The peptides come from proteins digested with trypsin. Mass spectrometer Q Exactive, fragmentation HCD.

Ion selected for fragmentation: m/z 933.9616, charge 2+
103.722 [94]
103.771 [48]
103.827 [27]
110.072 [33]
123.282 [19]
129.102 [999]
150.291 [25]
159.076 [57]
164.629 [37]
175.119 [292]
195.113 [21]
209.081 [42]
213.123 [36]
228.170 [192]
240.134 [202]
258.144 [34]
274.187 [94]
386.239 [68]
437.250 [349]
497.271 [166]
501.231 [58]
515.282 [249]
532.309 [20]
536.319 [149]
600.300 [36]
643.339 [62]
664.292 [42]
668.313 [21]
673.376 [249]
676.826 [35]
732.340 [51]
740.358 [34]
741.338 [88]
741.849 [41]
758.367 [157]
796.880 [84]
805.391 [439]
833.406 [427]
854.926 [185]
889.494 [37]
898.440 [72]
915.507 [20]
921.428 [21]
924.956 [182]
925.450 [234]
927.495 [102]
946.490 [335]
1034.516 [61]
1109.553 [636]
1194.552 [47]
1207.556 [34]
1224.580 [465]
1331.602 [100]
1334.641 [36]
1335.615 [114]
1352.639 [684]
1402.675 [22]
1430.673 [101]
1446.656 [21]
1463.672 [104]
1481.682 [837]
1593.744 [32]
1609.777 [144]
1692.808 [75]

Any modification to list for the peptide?
Yes. Reportable: carbamidomethylation on C10.

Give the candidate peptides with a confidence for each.
ASVKEQDYLC[+57.0215]HVYVR
Certainty: high

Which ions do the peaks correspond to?
Imm-H at 110.072, b2 at 159.076, y1 at 175.119, int VK at 228.170, b3-H2O at 240.134, b3 at 258.144, y2 at 274.187, b4 at 386.239, y3 at 437.250, b5-H2O at 497.271, int KEQD at 501.231, b5 at 515.282, y4 at 536.319, b6 at 643.339, y10-NH3^2+ at 668.313, y5 at 673.376, y10^2+ at 676.826, y11-H2O^2+ at 732.340, b7-H2O at 740.358, y11^2+ at 741.338, b7 at 758.367, y12-NH3^2+ at 796.880, y12^2+ at 805.391, y6 at 833.406, y13^2+ at 854.926, y14^2+ at 898.440, b8 at 921.428, precursor-H2O^2+ at 924.956, precursor-NH3^2+ at 925.450, y7 at 946.490, b9 at 1034.516, y8 at 1109.553, b10 at 1194.552, y9-NH3 at 1207.556, y9 at 1224.580, b11 at 1331.602, y10-NH3 at 1335.615, y10 at 1352.639, a12 at 1402.675, b12 at 1430.673, y11-H2O at 1463.672, y11 at 1481.682, b13 at 1593.744, y12 at 1609.777, b14 at 1692.808

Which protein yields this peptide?
Synaptobrevin homolog YKT6 (YKT6, O15498), residues 57 to 71.

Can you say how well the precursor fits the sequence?
Theoretical m/z 933.9620; mass error -0.4 ppm.

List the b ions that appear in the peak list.
b2, b3, b4, b5, b6, b7, b8, b9, b10, b11, b12, b13 and b14.

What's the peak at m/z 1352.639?
Identity of m/z 1352.639: y10 - the last 10 residues (QDYLCHVYVR), charge 1+.